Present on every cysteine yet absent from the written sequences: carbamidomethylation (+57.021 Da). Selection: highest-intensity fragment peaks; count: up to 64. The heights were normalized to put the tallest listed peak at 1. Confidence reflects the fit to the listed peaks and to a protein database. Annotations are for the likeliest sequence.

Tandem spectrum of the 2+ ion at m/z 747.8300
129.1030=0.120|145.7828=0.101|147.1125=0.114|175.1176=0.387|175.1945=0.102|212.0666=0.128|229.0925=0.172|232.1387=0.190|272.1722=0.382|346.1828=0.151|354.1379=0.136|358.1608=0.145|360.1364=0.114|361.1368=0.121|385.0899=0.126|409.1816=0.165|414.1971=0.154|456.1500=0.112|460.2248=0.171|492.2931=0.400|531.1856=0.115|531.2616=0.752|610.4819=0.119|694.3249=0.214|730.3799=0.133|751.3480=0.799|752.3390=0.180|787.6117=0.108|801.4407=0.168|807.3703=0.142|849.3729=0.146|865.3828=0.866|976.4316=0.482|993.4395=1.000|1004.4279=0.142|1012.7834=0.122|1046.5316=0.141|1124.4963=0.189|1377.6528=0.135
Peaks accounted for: 175.1176 is y1, 229.0925 is int. NN, 232.1387 is y2, 346.1828 is y3, 354.1379 is b4-NH3, 460.2248 is y4, 531.2616 is y5, 694.3249 is y6, 751.3480 is y7, 865.3828 is y8, 976.4316 is y9-NH3, 993.4395 is y9, 1124.4963 is y10
Proposed sequence: AANNMQNGYANNGR
Confidence in the match: confident
PTMs: none | Chemical formula: C58H91N23O22S | Calculated mass: 1493.6430 Da | Precursor error: +1.7 ppm | Matched intensity: 58% | Bonds covered: 10 of 13 | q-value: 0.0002 | From protein: Uncharacterized protein YGL082W (YGL082W, P53155) | Position in protein: 327-340 | Organism: Saccharomyces cerevisiae | Measured neutral mass: 1493.645 Da

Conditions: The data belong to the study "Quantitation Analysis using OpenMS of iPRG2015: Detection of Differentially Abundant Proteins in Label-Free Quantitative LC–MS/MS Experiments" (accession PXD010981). Species: Saccharomyces cerevisiae. Benchmark study testing how statistical analysis affects the detection of differentially abundant proteins in label-free LC-MS/MS. Four samples with a constant yeast tryptic digest background were spiked with six proteins at different known amounts, and each sample was analysed in three acquisitions. This project holds the OpenMS analysis exported to mzTab. Experimental condition: strain: S288c (ATCC 204508); material: tryptic digest of whole cells with spiked-in protein digests; spike-in mixture: sample 1. Proteolysis: trypsin. The spectra come from Q Exactive, and fragmentation was by HCD.